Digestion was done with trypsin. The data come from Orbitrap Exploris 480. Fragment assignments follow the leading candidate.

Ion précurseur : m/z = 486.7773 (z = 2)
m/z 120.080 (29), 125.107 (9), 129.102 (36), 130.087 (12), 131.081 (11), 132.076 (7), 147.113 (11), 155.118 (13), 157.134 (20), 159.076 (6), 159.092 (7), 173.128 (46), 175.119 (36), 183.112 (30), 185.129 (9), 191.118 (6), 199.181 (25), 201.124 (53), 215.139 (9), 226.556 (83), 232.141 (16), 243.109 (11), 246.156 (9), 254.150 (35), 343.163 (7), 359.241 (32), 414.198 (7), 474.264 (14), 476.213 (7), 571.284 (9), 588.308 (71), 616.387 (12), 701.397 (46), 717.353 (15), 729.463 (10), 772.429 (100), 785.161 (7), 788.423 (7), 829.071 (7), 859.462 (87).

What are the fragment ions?
175.119 is y1 +R | 246.156 is y2 +A | 359.241 is y3 +L | 474.264 is y4 +D | 588.308 is y5 +N | 701.397 is y6 +L | 772.429 is y7 +A | 859.462 is y8 +S | 201.124 is b2 +LS | 571.284 is y5-NH3 | 183.112 is b2-H2O | 254.150 is b3-H2O | 173.128 is a2 | 131.081 is int SA-CO | 157.134 is int AL-CO | 159.076 is int SA | 185.129 is int AL | 343.163 is int LND | 414.198 is int ALND

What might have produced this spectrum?
1. LSALNDLAR | 99%

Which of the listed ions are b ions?
b2.